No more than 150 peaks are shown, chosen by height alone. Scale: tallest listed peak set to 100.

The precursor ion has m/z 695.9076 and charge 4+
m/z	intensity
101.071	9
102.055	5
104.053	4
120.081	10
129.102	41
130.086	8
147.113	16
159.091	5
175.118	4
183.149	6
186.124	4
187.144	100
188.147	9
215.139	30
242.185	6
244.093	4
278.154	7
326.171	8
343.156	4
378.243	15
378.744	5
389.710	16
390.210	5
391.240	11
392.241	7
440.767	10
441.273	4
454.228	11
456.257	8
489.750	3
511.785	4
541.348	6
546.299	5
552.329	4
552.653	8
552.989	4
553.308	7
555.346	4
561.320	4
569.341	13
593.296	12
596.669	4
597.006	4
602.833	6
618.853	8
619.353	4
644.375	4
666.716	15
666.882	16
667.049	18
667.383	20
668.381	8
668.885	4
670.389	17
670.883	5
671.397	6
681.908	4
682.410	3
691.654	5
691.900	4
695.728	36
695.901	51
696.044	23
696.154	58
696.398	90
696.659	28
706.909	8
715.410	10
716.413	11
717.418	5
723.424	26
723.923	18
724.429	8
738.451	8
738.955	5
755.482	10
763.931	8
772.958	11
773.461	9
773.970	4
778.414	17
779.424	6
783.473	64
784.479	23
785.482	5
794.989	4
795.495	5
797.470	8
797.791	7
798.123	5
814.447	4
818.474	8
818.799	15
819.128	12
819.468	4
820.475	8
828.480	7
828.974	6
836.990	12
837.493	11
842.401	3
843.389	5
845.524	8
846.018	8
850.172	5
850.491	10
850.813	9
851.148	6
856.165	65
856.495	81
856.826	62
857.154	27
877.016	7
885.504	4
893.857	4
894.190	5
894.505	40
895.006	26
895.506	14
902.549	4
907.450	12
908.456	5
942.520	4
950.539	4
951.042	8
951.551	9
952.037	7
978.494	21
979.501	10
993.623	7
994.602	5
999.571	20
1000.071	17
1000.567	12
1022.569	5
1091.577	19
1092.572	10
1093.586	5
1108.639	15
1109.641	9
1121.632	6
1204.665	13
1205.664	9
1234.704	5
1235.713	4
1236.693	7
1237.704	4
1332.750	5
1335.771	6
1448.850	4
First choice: TILGREIPLDQVLKILAEGKSDLMK (99%)
Monoisotopic mass: 2779.5881 Da
Error: +4.7 ppm
Matched intensity: 73%
Organism: Akkermansia muciniphila
Observed mass: 2779.601 Da
Order not shown by the fragments: G4-R5, G19-K20, S21-D22
Peak identities: 101.071 (immonium Q) | 102.055 (immonium E) | 104.053 (immonium M) | 129.102 (y1-H2O) | 130.086 (y1-NH3) | 147.113 (y1) | 186.124 (int GK) | 187.144 (a2) | 188.147 (a2 iso1) | 215.139 (b2) | 242.185 (int LK) | 244.093 (int DQ) | 278.154 (y2) | 326.171 (int PLD) | 389.710 (y7²⁺) | 390.210 (y7²⁺ iso1) | 391.240 (y3) | 440.767 (b8²⁺) | 454.228 (y8²⁺) | 456.257 (int LGRE) | 489.750 (y9²⁺) | 541.348 (b5) | 546.299 (y10²⁺) | 593.296 (y5) | 596.669 (y16³⁺) | 597.006 (y16³⁺ iso1) | 602.833 (y11²⁺) | 618.853 (b11²⁺) | 619.353 (b11²⁺ iso1) | 666.716 (y18³⁺) | 666.882 (y12²⁺) | 667.049 (y18³⁺ iso1) | 667.383 (y18³⁺ iso2) | 670.389 (b6) | 671.397 (b6 iso1) | 691.654 (prec-NH3⁴⁺) | 691.900 (prec-NH3⁴⁺ iso1) | 695.901 (prec⁴⁺) | 696.154 (prec⁴⁺ iso1) | 716.413 (b13-NH3²⁺) | 723.424 (y13²⁺) | 723.923 (y13²⁺ iso1) | 724.429 (y13²⁺ iso2) | 755.482 (a7) | 772.958 (y14²⁺) | 773.461 (y14²⁺ iso1) | 778.414 (y7) | 779.424 (y7 iso1) | 783.473 (b7) | 784.479 (b7 iso1) | 785.482 (b7 iso2) | 797.470 (b22³⁺) | 818.474 (y22³⁺) | 828.480 (y15-NH3²⁺) | 828.974 (y15-NH3²⁺ iso1) | 836.990 (y15²⁺) | 837.493 (y15²⁺ iso1) | 845.524 (b15²⁺) | 846.018 (b15²⁺ iso1) | 856.165 (y23³⁺) | 856.495 (y23³⁺ iso1) | 856.826 (y23³⁺ iso2) | 857.154 (y23³⁺ iso3) | 885.504 (y16-H2O²⁺) | 893.857 (y24³⁺) | 894.190 (y24³⁺ iso1) | 894.505 (y16²⁺) | 895.006 (y16²⁺ iso1) | 895.506 (y16²⁺ iso2) | 907.450 (y8) | 908.456 (y8 iso1) | 942.520 (y17-NH3²⁺) | 951.042 (y17²⁺) | 951.551 (y17²⁺ iso1) | 978.494 (y9) | 979.501 (y9 iso1) | 993.623 (b9) | 999.571 (y18²⁺) | 1000.071 (y18²⁺ iso1) | 1000.567 (y18²⁺ iso2) | 1091.577 (y10) | 1092.572 (y10 iso1) | 1108.639 (b10) | 1109.641 (b10 iso1) | 1204.665 (y11) | 1205.664 (y11 iso1) | 1236.693 (b11) | 1237.704 (b11 iso1) | 1332.750 (y12) | 1335.771 (b12) | 1448.850 (b13)

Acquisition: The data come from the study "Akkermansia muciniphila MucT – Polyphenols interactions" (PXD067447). Sample from Akkermansia muciniphila ATCC BAA-835. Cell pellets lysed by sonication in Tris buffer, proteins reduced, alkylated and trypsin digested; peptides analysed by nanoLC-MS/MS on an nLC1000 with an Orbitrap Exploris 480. Conditions of this sample: strain: MucT (ATCC BAA-835); material: cells; medium: basal medium; treatment: vehicle control; time: 21 h. enzyme=trypsin. Acquired on Orbitrap Exploris 480 with HCD.